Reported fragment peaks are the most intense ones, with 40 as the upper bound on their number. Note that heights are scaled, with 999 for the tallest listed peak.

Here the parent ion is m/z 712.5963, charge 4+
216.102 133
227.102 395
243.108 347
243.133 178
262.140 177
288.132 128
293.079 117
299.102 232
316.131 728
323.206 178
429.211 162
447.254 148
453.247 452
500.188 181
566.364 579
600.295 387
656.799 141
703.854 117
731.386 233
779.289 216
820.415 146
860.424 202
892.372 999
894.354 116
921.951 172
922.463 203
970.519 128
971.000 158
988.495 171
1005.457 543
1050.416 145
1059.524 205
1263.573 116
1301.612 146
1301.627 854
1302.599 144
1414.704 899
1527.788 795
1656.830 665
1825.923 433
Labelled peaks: 262.140 is y2, 447.254 is y4, 731.386 is y6, 860.424 is y7, 988.495 is y8, 1059.524 is y9, 1301.627 is y11, 1414.704 is y12, 1527.788 is y13, 1656.830 is y14, 921.951 is y15 2+, 779.289 is b7, 892.372 is b8, 1005.457 is b9, 820.415 is y14-NH3 2+, 243.108 is internal-NQ, 243.133 is internal-EL, 288.132 is internal-WE-CO, 316.131 is internal-WE, 429.211 is internal-IWE
Candidate: SM[Oxidation]GGK[Carboxymethyl]EDLIWELLNQAQEHFGKDK
Probability correct: 0.55
Competing matches: [Carboxymethyl]-SM[Oxidation]GGKEDLIWELLNQAQEHFGKDK (prob. 0.05)
Observed mass: 2846.356 Da

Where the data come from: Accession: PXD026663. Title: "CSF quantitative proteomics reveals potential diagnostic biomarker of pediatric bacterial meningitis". Biological source: Homo sapiens. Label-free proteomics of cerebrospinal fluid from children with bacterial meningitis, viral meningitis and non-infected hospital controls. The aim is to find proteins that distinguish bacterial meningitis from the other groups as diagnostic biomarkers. Sample details: material: cerebrospinal fluid. The peptides come from proteins digested with trypsin. For these measurements the instrument was Q Exactive. Where isotope peaks gave a fragment's charge, it was converted to its singly charged m/z.